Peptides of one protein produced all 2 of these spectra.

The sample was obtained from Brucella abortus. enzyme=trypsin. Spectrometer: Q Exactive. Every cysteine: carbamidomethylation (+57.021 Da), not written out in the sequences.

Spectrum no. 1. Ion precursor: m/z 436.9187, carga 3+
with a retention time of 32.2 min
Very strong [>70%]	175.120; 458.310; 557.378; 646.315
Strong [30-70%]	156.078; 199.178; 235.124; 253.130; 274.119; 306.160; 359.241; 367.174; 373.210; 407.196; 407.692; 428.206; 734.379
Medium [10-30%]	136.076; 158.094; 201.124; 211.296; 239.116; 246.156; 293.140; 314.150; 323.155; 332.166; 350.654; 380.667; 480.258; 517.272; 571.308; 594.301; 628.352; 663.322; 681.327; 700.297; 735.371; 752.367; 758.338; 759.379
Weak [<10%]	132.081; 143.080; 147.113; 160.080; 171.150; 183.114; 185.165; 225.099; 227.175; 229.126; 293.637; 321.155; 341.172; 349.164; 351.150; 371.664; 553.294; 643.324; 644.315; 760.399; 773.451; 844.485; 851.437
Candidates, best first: {"THQLNSAVVLAR": "99%"}
Annotated peaks:
y4 458.310
y1 175.120
y5 557.378
y3 359.241
b3 367.174
b2 239.116
y2 246.156
b4 480.258
b6-H2O²⁺ 332.166
b6 681.327
b7 752.367
b6-H2O 663.322
b5 594.301
y1-NH3 158.094
b6²⁺ 341.172
b3-H2O 349.164
b8 851.437

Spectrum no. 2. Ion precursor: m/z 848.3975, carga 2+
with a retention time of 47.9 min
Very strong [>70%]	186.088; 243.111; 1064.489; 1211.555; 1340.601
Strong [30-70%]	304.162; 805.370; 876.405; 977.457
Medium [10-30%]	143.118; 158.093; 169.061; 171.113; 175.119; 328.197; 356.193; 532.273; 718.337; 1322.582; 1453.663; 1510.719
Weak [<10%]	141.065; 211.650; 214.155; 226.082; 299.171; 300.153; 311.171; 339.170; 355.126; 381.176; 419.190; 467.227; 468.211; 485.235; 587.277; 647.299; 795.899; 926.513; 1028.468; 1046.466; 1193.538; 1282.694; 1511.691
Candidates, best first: {"NAGIEFSTASADIDER": "99%"}
Annotated peaks:
b2 186.088
y12 1340.601
b3 243.111
y11 1211.555
y10 1064.489
y2 304.162
y9 977.457
y7 805.370
y8 876.405
y4 532.273
y14 1510.719
a2 158.093
int GI 171.113
y1 175.119
y6 718.337
y12-H2O 1322.582
int GI-CO 143.118
a4 328.197
b4 356.193
b2-NH3 169.061
y5 647.299
y3 419.190
b5 485.235
b3-NH3 226.082
y11-H2O 1193.538
b5-NH3 468.211
y10-H2O 1046.466
int GIE 300.153
b5-H2O 467.227
b4-NH3 339.170

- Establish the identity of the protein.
  7-methyl-GTP pyrophosphatase (BruAb1_2043, Q57AJ0).

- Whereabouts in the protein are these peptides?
  NAGIEFSTASADIDER (20-35), THQLNSAVVLAR (106-117).

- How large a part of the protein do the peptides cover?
  In residues: 28 of 199, or 14%.